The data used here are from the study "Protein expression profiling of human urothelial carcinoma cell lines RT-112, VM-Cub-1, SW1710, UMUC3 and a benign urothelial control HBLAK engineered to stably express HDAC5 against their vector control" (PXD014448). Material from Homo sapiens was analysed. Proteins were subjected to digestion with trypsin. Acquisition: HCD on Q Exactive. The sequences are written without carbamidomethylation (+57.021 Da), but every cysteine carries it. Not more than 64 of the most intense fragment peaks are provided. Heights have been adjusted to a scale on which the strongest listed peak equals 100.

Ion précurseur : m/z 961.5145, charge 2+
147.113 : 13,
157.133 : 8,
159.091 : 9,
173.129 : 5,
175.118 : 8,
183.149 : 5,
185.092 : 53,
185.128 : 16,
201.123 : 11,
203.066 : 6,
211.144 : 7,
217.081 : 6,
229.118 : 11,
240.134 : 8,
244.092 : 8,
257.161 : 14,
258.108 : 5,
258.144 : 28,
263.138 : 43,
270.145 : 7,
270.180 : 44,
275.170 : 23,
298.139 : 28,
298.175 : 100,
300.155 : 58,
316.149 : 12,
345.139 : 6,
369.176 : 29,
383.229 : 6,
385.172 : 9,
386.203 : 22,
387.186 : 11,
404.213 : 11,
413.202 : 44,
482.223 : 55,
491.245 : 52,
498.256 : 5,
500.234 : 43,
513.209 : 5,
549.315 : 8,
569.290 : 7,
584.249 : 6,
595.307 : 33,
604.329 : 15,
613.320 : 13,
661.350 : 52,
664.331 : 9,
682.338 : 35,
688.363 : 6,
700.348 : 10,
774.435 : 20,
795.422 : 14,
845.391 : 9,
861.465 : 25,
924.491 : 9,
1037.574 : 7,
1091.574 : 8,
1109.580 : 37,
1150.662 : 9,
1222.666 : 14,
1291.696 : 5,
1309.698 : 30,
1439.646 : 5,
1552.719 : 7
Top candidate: (ac)-AALDSLSLFTSLGLSEQK, high
Precursor mass error: +5.2 ppm; Share of listed intensity explained: 81%; Protein match: Glutamine--tRNA ligase (QARS1, P47897); Neutral mass: 1921.014 Da
Identified fragments: 147.113 y1 | 275.170 y2 | 404.213 y3 | 491.245 y4 | 604.329 y5 | 661.350 y6 | 774.435 y7 | 861.465 y8 | 1109.580 y10 | 1222.666 y11 | 1309.698 y12 | 185.092 b2 | 298.175 b3 | 413.202 b4 | 500.234 b5 | 613.320 b6 | 700.348 b7 | 257.161 y2-H2O | 258.144 y2-NH3 | 386.203 y3-H2O | 387.186 y3-NH3 | 1091.574 y10-H2O | 1291.696 y12-H2O | 482.223 b5-H2O | 595.307 b6-H2O | 682.338 b7-H2O | 795.422 b8-H2O | 270.180 a3 | 157.133 internal AL-CO | 173.129 internal SL-CO | 185.128 internal AL | 201.123 internal SL | 203.066 internal DS | 217.081 internal SE | 229.118 internal LD | 258.108 internal EQ | 298.139 internal LDS-H2O | 300.155 internal ALD | 316.149 internal LDS | 345.139 internal SEQ